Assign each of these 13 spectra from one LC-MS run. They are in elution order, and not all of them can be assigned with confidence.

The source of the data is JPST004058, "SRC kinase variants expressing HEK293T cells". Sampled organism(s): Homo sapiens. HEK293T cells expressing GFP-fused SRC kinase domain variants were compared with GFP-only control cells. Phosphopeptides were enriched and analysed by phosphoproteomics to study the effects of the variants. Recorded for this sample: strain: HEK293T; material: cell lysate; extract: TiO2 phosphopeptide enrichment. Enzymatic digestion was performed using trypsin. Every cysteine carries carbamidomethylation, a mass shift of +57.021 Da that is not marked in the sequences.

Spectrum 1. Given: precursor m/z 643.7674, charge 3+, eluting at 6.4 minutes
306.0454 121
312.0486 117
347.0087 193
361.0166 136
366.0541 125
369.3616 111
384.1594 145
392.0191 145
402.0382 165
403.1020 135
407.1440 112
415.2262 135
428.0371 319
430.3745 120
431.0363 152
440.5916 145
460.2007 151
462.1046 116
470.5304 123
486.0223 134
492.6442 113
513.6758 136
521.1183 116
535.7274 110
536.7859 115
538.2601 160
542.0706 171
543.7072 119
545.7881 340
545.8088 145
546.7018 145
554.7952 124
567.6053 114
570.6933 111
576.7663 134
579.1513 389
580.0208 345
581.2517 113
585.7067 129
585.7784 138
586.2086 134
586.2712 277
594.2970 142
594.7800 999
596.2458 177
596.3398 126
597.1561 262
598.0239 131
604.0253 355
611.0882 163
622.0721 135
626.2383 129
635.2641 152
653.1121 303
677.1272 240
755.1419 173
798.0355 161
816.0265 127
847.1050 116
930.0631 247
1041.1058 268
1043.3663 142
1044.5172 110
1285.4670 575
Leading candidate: no confident match

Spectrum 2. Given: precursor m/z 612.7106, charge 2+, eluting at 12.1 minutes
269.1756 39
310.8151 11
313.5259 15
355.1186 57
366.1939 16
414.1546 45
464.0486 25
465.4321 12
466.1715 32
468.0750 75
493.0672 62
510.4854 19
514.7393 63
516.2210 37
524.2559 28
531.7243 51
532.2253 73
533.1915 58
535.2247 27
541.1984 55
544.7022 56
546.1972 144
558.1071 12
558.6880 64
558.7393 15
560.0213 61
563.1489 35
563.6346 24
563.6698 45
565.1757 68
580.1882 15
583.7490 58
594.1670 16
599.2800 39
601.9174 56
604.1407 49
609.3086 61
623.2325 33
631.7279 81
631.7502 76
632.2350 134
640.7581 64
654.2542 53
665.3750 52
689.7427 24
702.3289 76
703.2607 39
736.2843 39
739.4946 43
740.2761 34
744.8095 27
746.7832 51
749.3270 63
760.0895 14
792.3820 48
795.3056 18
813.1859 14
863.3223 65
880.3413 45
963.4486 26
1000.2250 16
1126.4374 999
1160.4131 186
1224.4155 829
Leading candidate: not identified

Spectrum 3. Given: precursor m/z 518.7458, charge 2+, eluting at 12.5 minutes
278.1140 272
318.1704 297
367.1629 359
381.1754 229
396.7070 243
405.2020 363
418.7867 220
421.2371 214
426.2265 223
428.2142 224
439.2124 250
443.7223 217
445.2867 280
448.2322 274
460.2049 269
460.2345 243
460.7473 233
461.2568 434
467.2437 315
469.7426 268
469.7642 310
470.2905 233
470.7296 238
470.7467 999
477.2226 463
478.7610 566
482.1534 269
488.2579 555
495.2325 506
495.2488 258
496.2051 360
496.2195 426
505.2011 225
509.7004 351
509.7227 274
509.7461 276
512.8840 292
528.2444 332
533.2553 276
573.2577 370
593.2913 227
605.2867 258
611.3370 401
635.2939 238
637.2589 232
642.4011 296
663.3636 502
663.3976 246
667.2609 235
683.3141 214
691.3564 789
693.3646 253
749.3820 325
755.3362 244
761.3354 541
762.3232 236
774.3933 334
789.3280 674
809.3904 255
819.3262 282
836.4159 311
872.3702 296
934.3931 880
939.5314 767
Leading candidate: no peptide assigned

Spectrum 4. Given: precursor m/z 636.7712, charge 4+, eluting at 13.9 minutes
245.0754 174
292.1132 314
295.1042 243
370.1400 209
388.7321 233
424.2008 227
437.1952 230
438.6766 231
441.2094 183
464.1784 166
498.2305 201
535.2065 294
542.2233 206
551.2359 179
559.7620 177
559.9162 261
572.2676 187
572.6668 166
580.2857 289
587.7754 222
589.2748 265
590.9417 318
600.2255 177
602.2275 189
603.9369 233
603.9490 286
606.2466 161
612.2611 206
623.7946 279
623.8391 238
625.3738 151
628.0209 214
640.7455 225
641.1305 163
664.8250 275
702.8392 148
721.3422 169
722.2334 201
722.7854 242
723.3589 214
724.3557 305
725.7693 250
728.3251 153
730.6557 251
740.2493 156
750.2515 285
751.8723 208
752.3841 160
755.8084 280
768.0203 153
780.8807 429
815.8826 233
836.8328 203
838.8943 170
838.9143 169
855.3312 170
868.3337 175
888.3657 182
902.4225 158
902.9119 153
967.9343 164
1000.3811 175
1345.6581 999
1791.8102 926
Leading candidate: no reliable match

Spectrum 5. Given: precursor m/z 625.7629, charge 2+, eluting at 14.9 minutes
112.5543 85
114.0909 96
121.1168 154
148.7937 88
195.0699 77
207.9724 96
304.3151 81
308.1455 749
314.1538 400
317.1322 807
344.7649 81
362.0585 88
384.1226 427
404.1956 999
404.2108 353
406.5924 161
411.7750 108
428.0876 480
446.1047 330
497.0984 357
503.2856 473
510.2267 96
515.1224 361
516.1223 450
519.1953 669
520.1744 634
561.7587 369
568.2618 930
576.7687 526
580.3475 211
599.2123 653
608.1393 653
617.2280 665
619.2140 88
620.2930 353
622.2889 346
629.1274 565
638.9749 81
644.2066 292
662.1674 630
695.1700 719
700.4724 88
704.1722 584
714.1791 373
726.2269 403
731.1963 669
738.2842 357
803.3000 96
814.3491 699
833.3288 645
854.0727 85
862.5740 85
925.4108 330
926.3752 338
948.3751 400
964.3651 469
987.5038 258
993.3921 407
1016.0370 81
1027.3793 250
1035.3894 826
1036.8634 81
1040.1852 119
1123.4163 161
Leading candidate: none found

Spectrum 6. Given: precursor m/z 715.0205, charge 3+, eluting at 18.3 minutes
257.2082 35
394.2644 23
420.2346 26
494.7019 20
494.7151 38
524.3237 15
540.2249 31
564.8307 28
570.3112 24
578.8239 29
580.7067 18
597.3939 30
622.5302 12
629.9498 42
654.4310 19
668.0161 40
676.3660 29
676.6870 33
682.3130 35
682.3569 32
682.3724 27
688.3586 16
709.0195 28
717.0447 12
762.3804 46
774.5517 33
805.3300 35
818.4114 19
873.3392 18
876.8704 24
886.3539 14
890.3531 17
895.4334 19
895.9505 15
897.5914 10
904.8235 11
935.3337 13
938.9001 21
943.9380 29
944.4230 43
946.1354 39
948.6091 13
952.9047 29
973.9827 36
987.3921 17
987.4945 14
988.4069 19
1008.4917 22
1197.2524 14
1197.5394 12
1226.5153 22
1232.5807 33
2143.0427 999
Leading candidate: KKPTS[Phospho]PVKPIPQNTEY[Phospho]R [50%] or KKPTS[Phospho]PVKPIPQNT[Phospho]EYR [20%] or KKPT[Phospho]SPVKPIPQNTEY[Phospho]R [10%]
Localization is not certain.
Assignments, taking the likeliest candidate:
- precursor, 2143.0427
- precursor-H3PO4+++, 682.3569
- y15++, 943.9380
- b10++, 578.8239
- precursor-H2O+++, 709.0195
- b12-H2O++, 682.3724
- b10-NH3++, 570.3112
- b7, 818.4114
- y6, 890.3531
- y7, 987.3921
- b5-H3PO4, 524.3237
- y9, 1197.5394

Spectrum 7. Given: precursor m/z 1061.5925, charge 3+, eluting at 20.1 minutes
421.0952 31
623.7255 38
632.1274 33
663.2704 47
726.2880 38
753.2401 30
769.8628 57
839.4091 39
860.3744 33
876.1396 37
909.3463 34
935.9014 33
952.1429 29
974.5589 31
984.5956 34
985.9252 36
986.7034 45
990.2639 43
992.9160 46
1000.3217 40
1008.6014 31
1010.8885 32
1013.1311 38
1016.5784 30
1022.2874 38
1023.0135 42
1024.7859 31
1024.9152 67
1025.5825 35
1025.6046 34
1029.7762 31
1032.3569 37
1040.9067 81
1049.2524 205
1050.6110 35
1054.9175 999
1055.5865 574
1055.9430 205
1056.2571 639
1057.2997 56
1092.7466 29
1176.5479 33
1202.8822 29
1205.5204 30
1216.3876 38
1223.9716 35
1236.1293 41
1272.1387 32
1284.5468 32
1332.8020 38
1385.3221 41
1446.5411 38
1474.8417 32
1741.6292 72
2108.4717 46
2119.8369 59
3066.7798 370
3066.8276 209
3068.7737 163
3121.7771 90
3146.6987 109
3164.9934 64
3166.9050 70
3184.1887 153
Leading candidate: not identified

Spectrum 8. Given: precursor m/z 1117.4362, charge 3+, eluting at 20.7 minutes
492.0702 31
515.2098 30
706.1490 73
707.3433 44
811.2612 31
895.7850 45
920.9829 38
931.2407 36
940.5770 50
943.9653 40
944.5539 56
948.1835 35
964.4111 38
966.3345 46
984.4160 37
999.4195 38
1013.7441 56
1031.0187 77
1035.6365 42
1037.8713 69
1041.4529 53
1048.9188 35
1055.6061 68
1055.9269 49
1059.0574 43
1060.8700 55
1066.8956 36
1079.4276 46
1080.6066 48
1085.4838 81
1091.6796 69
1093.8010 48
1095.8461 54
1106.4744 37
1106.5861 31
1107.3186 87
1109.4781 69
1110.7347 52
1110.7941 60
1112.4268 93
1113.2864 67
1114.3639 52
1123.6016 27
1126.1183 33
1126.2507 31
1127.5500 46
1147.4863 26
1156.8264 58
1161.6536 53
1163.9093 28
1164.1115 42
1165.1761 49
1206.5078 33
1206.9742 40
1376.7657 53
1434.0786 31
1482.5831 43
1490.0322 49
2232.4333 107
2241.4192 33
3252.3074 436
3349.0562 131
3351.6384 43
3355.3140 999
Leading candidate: no peptide assigned

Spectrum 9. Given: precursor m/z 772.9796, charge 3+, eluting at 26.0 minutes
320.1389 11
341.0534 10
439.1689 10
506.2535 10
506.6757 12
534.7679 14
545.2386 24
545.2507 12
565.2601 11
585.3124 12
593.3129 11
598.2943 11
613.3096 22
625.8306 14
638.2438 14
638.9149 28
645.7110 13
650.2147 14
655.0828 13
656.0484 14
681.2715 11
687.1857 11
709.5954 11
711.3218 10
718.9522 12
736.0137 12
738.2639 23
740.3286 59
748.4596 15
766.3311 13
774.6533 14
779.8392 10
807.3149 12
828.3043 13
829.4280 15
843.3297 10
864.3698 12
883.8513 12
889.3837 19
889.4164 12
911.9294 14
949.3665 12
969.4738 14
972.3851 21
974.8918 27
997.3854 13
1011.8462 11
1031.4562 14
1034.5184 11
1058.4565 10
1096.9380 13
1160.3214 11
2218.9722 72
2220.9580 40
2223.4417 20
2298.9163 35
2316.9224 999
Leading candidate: none found

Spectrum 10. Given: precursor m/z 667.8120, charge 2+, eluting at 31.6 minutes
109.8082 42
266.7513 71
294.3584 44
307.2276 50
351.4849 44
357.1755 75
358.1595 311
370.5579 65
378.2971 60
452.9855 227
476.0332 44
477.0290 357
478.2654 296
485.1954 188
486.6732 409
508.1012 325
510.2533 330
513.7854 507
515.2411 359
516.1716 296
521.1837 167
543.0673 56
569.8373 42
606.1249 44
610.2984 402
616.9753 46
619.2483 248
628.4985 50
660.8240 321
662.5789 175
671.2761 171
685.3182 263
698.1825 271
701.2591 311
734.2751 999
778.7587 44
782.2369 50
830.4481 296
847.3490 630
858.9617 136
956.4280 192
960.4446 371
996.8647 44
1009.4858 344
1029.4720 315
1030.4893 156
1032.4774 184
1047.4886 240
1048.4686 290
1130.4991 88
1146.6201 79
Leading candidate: STVSLLDTY[Phospho]QK [60%]
Assignments:
- y5, 734.2751
- y7, 960.4446
- y8-H2O++, 515.2411
- y8-H2O, 1029.4720
- y4, 619.2483
- b4-H2O, 357.1755

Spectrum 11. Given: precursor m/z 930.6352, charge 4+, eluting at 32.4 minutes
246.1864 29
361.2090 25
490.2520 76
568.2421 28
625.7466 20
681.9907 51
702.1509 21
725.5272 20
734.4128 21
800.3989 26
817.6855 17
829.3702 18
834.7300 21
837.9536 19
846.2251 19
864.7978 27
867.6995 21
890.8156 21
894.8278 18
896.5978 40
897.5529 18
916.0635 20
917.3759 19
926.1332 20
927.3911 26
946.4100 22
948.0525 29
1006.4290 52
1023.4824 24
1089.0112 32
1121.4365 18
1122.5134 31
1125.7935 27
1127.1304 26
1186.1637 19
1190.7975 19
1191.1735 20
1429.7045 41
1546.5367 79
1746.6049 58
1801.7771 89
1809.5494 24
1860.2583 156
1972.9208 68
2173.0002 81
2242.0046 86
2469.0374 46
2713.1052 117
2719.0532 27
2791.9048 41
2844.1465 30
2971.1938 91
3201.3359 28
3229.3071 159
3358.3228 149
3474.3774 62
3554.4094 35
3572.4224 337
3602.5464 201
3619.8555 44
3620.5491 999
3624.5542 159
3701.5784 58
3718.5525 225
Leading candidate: none found

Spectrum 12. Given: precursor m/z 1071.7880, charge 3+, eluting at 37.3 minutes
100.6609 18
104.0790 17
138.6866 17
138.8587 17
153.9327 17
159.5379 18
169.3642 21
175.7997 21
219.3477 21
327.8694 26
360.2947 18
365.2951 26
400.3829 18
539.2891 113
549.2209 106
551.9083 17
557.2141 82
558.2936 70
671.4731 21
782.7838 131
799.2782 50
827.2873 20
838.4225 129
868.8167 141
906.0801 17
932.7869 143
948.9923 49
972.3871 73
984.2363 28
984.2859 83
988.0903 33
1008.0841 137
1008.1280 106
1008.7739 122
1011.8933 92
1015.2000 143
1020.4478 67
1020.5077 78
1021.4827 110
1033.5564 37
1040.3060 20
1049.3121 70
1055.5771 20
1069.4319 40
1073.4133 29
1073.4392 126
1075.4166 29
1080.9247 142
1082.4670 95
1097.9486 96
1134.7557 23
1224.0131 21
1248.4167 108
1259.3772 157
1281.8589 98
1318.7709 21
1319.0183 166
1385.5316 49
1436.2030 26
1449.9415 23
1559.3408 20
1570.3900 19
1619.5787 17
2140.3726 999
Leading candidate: unidentified

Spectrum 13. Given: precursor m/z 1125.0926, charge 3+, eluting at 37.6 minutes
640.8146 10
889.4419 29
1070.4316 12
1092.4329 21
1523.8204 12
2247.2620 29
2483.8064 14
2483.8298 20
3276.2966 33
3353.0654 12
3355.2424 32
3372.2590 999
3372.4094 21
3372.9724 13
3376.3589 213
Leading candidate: no peptide assigned